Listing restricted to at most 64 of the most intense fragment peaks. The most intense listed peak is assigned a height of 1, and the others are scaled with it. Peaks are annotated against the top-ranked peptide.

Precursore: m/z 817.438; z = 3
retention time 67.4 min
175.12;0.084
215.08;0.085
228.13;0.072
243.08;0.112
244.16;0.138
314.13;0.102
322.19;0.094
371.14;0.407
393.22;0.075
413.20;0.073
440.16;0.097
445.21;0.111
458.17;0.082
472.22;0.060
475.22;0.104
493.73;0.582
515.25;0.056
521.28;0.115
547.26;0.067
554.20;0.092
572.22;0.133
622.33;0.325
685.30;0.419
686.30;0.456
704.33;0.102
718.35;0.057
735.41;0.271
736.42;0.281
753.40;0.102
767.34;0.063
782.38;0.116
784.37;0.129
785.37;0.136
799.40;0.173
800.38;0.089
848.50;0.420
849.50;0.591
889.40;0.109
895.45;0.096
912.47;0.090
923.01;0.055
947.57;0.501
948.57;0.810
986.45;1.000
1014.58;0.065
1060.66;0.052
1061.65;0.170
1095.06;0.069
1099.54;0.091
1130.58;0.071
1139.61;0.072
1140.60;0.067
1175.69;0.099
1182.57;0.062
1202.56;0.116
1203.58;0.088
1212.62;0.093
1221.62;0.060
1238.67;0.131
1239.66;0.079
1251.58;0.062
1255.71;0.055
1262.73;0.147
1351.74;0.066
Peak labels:
  175.12 y(1)
  547.26 y(4)
  889.40 y(7)
  445.21 y(7)^2
  986.45 y(8)
  493.73 y(8)^2
  1099.54 y(9)
  1212.62 y(10)
  515.25 b(5)
  686.30 b(7)
  799.40 b(8)
  912.47 b(9)
  1139.61 b(11)
  1238.67 b(12)
  1351.74 b(13)
  782.38 b(8)-17
  895.45 b(9)-17
  1221.62 b(12)-17
ID: ADTNLGNILLNVLIPPNMPC[Propionamide]TR, more likely than not
Precursor neutral mass: 2449.292 Da

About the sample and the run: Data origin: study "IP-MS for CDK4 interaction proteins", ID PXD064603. Source organism: Homo sapiens. Sample details: strain: HEK-293T; material: cells; genotype: Flag-CDK4 overexpression; treatment: anti-Flag immunoprecipitation; time: 48 h after transfection; extract: Flag M2-agarose pull-down, SDS-PAGE. Cleavage enzyme: trypsin. Fragment spectra were generated by HCD and measured on Orbitrap Fusion Lumos.